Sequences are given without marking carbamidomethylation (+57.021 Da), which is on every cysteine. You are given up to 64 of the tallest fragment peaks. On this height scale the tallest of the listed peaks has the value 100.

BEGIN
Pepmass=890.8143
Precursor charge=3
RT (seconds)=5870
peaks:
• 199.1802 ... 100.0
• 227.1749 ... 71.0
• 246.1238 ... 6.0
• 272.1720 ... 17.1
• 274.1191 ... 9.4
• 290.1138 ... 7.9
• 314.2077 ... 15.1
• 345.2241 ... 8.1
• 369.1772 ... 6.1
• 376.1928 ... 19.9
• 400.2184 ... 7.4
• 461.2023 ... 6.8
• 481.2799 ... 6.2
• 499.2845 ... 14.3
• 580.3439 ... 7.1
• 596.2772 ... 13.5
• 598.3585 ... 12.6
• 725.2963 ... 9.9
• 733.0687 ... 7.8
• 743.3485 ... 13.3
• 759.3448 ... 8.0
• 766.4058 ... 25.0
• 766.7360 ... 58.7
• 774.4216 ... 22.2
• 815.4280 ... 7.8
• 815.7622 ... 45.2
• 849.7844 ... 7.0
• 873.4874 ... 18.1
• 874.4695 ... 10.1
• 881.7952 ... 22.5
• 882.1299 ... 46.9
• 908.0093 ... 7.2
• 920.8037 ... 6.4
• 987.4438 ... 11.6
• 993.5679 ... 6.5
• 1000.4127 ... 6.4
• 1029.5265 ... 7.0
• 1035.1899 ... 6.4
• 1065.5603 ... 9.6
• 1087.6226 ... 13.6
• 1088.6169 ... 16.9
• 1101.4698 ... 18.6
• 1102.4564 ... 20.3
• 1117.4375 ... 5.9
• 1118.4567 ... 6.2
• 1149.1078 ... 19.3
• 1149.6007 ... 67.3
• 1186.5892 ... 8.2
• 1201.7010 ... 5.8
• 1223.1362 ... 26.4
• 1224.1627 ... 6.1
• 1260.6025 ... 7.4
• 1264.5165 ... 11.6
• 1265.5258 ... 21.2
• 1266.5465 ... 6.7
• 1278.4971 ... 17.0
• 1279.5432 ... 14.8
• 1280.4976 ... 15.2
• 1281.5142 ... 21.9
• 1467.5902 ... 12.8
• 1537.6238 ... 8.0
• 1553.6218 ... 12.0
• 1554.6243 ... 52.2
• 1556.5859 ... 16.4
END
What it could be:
1) IIFPAAEDKEQDLITIVGKEDAVR, probability 90%
Chemical formula: C119H196N30O39 | Bond coverage: 7 of 23 | Protein match: Vigilin (Hdlbp, G3H4V0) | Location: 761-784 | Measured neutral mass: 2669.421 Da | Order not fixed by the main ion series: P4-A6, E7-I14, T15-I16, G18-D21, A22-R24
Peak assignments: {"345.22": "y3", "774.42": "y7", "873.49": "y8", "1087.62": "y10", "1029.53": "y18++", "1149.11": "y21++", "766.41": "y21+++", "815.43": "y22+++", "227.17": "b2", "199.18": "a2", "314.21": "int. TIV", "369.18": "int. PAAE", "766.74": "y21+++ isotope", "1088.62": "y10 isotope"}

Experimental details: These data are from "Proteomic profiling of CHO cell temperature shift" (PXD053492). The origin of the sample is Cricetulus griseus. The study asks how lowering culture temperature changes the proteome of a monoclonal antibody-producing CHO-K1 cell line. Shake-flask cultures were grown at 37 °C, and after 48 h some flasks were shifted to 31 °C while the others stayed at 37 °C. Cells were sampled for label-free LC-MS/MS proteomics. Conditions of this sample: strain: CHO-K1 (monoclonal antibody producing); material: cells; medium: SFM-II; treatment: 37 °C (no shift). Protease for the digest: trypsin. Peptides were fragmented with HCD and the spectra were recorded on Orbitrap Eclipse.